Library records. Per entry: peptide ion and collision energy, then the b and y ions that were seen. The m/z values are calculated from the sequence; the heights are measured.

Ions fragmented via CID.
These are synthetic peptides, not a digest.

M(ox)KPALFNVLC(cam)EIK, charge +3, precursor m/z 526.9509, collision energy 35
260.197[0.05] <y2>
276.138[0.04] <b2>
279.159[0.01] <b5++>
331.681[0.07] <y5++>
352.694[0.17] <b6++>
381.215[0.16] <y6++>
389.239[0.05] <y3>
409.715[0.32] <b7++>
438.236[0.15] <y7++>
444.228[0.02] <b4>
459.249[0.78] <b8++>
511.771[0.23] <y8++>
515.791[0.32] <b9++>
549.270[0.45] <y4>
557.312[0.13] <b5>
595.807[0.05] <b10++>
652.358[0.07] <y11++>
660.328[0.15] <b11++>
662.354[1.00] <y5>
704.380[0.17] <b6>
716.870[0.63] <b12++>
761.423[0.18] <y6>
818.423[0.12] <b7>
875.466[0.12] <y7>
917.491[0.05] <b8>

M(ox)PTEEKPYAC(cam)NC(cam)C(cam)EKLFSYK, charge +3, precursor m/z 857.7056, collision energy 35
310.176[0.05] <y2>
393.231[0.05] <y6++>
397.208[0.10] <y3>
475.186[0.05] <b4>
544.277[0.08] <y4>
604.228[0.08] <b5>
617.783[0.05] <y9++>
657.361[0.10] <y5>
669.279[0.02] <b11++>
674.805[0.05] <y10++>
732.323[0.05] <b6>
749.294[0.05] <b12++>
754.820[0.12] <y11++>
785.456[0.15] <y6>
790.339[0.05] <y12++>
829.376[0.48] <b7>
871.870[0.02] <y13++>
893.831[0.05] <b14++>
914.498[0.08] <y7>
920.397[1.00] <y14++>
957.878[0.02] <b15++>
984.444[0.32] <y15++>
992.439[0.05] <b8>
1014.420[0.08] <b16++>
1048.966[0.30] <y16++>
1074.529[0.10] <y8>
1113.487[0.27] <y17++>
1131.470[0.05] <b18++>
1164.011[0.25] <y18++>
1213.002[0.27] <b19++>
1234.559[0.05] <y9>
1348.602[0.05] <y10>

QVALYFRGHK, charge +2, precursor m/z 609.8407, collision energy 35
228.134[0.22] <b2>
299.171[0.22] <b3>
322.685[0.89] <y5++>
496.277[0.33] <y8++>
497.294[0.22] <y4>
536.788[1.00] <b9++>
545.811[0.44] <y9++>
575.319[0.11] <b5>
644.363[0.33] <y5>
807.426[0.67] <y6>
920.510[0.33] <y7>
991.547[0.67] <y8>
1072.569[0.44] <b9>
1090.616[0.11] <y9>